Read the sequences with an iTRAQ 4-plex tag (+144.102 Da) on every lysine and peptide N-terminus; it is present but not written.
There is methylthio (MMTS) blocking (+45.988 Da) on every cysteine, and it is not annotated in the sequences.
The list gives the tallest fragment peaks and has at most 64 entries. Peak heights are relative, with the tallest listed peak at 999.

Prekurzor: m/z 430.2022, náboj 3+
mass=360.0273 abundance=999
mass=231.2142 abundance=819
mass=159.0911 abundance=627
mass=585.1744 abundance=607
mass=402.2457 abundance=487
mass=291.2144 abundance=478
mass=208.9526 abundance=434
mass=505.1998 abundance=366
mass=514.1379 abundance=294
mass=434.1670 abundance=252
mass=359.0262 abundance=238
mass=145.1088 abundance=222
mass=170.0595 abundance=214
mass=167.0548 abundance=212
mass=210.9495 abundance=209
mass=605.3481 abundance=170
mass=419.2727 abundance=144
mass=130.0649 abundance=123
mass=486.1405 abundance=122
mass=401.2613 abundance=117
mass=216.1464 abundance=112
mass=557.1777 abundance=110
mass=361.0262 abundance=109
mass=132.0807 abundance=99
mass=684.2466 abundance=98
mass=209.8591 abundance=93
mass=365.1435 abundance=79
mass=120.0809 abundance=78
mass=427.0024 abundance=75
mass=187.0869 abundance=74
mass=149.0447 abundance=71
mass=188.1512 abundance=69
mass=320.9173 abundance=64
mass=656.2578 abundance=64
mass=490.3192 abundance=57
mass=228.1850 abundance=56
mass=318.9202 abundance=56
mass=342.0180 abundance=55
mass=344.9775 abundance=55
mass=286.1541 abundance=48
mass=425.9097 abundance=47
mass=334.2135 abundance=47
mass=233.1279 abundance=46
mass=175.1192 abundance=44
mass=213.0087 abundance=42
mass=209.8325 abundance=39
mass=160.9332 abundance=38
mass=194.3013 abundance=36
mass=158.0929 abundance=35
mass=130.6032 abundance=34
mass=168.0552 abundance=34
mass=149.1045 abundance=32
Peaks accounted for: y1 at 291.2144, y2 at 419.2727, y3 at 605.3481, b1 at 216.1464, b2 at 365.1435, b3 at 514.1379, b4 at 585.1744, b5 at 684.2466, y2-H2O at 401.2613, y2-NH3 at 402.2457, a1 at 188.1512, a3 at 486.1405, a4 at 557.1777, immonium W at 159.0911, whole tag at 145.1088
Match: ACCAVWQK (high)
Chemical formula: C49[13C]6H89N13[15N]2O12S4; Precursor error: +0.6 ppm; Cleavages seen: 7 of 7; Measured neutral mass: 1287.585 Da

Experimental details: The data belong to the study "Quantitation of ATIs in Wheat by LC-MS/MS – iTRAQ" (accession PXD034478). Species in the dataset: Triticum aestivum and Triticum turgidum subsp. durum. Flour extracted with 50% 1-propanol/Tris/DTT (total extractable protein), acetone precipitation, trypsin digestion, iTRAQ 4-plex labelling, high-pH RP fractionation into 12 fractions, nanoLC on PepMap C18 with Q Exactive HF DDA. Conditions of this sample: material: wholemeal flour (grain); extract: total extractable protein (50% 1-propanol, Tris-HCl, DTT), tryptic peptides; itraq mix: control cultivar (114, 116) and ATI-silenced line (115, 117). Peptides were generated by digestion with trypsin. Acquisition instrument: Q Exactive HF.